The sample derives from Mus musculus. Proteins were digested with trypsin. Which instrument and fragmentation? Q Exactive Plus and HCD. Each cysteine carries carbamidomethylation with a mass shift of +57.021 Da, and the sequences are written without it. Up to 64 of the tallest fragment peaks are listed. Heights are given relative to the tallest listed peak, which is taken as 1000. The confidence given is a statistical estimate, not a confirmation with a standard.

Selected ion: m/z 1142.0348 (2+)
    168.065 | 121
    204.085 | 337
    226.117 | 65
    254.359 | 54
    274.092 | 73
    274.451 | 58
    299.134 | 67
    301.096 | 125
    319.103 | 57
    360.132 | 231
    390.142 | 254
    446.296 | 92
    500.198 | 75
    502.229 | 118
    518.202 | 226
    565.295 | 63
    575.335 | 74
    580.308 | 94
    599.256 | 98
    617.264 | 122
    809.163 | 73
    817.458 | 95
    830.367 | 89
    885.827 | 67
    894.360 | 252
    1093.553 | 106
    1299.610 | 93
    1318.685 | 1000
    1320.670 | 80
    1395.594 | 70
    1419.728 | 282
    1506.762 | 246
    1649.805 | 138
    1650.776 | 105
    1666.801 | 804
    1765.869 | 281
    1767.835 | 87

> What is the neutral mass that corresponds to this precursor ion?
Subtract 1.00728 from the m/z and multiply the result by 2: 2282.055 Da.

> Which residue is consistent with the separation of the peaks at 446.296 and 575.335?
Delta = 129.039; match: glutamate (E) (residue mass 129.043).

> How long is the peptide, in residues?
20 amino acid residues.

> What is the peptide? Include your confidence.
GTCAQVCSTPQFEELESVLK
Confidence in the match: almost certain

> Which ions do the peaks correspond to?
226.12 = int(PQ), 301.10 = b3-H2O, 319.10 = b3, 360.13 = int(CAQ), 390.14 = b4, 446.30 = y4, 500.20 = b5-H2O, 502.23 = int(PQFE), 518.20 = b5, 575.34 = y5, 599.26 = b6-H2O, 617.26 = b6, 817.46 = y7, 1093.55 = y9, 1318.69 = y11, 1419.73 = y12, 1506.76 = y13, 1666.80 = y14, 1765.87 = y15

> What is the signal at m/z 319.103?
Assignment for m/z 319.103: b3, i.e. the first 3 residues (GTC), charge 1+.

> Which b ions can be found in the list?
b3, b4, b5 and b6.